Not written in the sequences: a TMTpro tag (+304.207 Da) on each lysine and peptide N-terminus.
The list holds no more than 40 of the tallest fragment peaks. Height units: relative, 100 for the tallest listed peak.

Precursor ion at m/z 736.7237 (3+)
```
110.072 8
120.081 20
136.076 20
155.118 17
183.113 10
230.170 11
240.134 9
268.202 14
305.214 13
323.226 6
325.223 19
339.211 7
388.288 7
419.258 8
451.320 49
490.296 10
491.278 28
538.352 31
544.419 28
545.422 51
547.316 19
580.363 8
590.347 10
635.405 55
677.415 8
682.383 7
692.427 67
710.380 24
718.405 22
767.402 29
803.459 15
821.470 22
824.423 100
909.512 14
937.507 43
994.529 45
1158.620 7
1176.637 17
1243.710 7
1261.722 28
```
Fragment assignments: y1 +K = 451.32, y2 +S = 538.35, y3 +P = 635.41, y4 +G = 692.43, y5 +E = 821.47, b1 +N = 419.26, b2 +A = 490.30, b3 +G = 547.32, b4 +Y = 710.38, b5 +G = 767.40, b6 +G = 824.42, b7 +L = 937.51, b8 +G = 994.53, y5-18 = 803.46, b10-98 = 1176.64, a4 = 682.38, a7 = 909.51, imm Y = 136.08, tag ion = 305.21
Peptide call: NAGYGGLGLS(+79.97)IEGPSK 0.99
Molecular formula: C82[13C]14H157N20[15N]4O32P
Calculated mass: 2207.1484 Da
Error: +0.4 ppm
Explained intensity: 64%
Backbone bonds with an ion: 13 of 15
From protein: Filamin-C (FLNC, Q14315)
Residues: 2068-2083
Order not fixed by the main ion series: L9-I11

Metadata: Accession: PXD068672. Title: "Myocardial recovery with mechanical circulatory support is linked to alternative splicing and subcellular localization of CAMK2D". Source organism: Homo sapiens. The sample: material: left ventricular myocardium. Digestion protease: trypsin. Spectra were acquired on Q Exactive HF-X. Fragments with a clear isotope pattern were recalculated as singly charged ions.